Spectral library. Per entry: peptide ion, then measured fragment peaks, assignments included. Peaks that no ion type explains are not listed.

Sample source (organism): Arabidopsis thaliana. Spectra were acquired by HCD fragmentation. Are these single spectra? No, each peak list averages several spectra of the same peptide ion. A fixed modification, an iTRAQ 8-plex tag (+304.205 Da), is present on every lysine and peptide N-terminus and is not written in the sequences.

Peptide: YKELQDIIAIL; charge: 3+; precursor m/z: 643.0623
132.1012(6%) <y(1)>
136.0751(2%) <imm Y>
157.1328(10%) <IA-CO internal>
185.1272(3%) <IA internal>
242.1492(2%) <LQ internal>
244.0914(5%) <QD internal>
245.1846(7%) <y(2)>
305.2074(4%) <intact tag>
357.1743(2%) <LQD internal>
440.2780(3%) <a(1)>
450.7864(14%) <b(2)^2>
468.2717(11%) <b(1)>
515.3065(34%) <b(3)^2>
562.3534(2%) <KE internal>
571.8500(14%) <b(4)^2>
635.8806(13%) <b(5)^2>
684.8812(3%) <b(6)-NH3^2>
693.3917(100%) <b(6)^2>
749.9336(5%) <b(7)^2>
Assignment confidence: almost certain

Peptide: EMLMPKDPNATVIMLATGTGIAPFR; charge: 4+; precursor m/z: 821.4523
104.0523(27%) <imm M>
169.0998(19%) <AP internal>
175.1179(31%) <y(1)>
217.1331(28%) <ML-CO internal>
245.1293(16%) <ML internal>
305.1693(20%) <y(2)-NH3>
402.2116(40%) <y(3)-NH3>
419.2398(45%) <y(3)>
434.2521(59%) <b(1)>
490.2741(33%) <y(4)>
565.2923(64%) <b(2)>
603.3624(16%) <y(5)>
645.3805(32%) <PKD internal>
660.3842(39%) <y(6)>
669.8806(26%) <b(6)^2>
678.3746(69%) <b(3)>
727.3994(100%) <b(7)^2>
791.3971(16%) <b(4)-H2O>
809.4101(46%) <b(4)>
818.4369(35%) <y(8)>
910.4929(24%) <b(11)-NH3^2>
919.4857(28%) <y(9)>
990.5195(29%) <y(10)>
Assignment confidence: highly likely
Other possibilities: EMLMPKDPNATIIMLGTGTGIAPFR: less likely

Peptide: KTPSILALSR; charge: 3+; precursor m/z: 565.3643
158.0926(25%) <y(1)-NH3>
175.1186(94%) <y(1)>
245.1236(29%) <y(2)-NH3>
262.1506(17%) <y(2)>
280.1646(26%) <PSI-H2O internal>
298.1752(30%) <PSI internal>
305.2088(32%) <intact tag>
358.2090(15%) <y(3)-NH3>
369.2565(87%) <b(1)^2>
375.2351(14%) <y(3)>
419.7808(18%) <b(2)^2>
446.2713(31%) <y(4)>
482.2976(17%) <PSILA internal>
502.8172(20%) <b(4)-H2O^2>
511.8218(31%) <b(4)^2>
559.3558(46%) <y(5)>
568.3677(20%) <b(5)^2>
672.4385(20%) <y(6)>
759.4738(27%) <y(7)>
856.5251(100%) <y(8)>
957.5723(32%) <y(9)>
Assignment confidence: almost certain